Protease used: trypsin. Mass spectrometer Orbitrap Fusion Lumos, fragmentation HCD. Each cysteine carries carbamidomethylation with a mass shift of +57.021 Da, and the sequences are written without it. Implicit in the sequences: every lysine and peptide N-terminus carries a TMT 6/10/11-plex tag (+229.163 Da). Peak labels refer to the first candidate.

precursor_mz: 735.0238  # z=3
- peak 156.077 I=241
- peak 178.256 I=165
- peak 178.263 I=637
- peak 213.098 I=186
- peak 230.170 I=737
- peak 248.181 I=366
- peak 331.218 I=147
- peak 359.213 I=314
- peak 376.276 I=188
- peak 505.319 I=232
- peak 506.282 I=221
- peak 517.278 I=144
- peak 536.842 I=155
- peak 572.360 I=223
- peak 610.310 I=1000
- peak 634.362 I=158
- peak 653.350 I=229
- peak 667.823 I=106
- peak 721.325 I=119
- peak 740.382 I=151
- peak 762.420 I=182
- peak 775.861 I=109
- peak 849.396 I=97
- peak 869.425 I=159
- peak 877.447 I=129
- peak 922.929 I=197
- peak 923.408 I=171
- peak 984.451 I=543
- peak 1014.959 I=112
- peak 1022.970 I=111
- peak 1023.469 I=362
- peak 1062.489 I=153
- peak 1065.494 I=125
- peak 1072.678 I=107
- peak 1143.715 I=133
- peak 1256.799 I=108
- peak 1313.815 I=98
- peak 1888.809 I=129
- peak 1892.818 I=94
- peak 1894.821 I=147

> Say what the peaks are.
610.31 [y8++] | 230.17 [cleaved tag] | 984.45 [b6+] | 1023.47 [b7-H2O+] | 359.21 [b1+] | 505.32 [y2+] | 653.35 [b3+] | 506.28 [b2+] | 922.93 [y13++] | 376.28 [y1+] | 762.42 [y4+] | 869.43 [b5+] | 634.36 [y3+] | 740.38 [b4+] | 331.22 [a1+] | 517.28 [y6++] | 877.45 [y5+] | 721.33 [b10++] | 775.86 [y11++] | 667.82 [y9++] | 849.40 [y12++]

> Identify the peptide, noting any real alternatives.
EFFSEDGERDQEEK
Probability correct: 99%

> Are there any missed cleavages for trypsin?
1 found, after R9.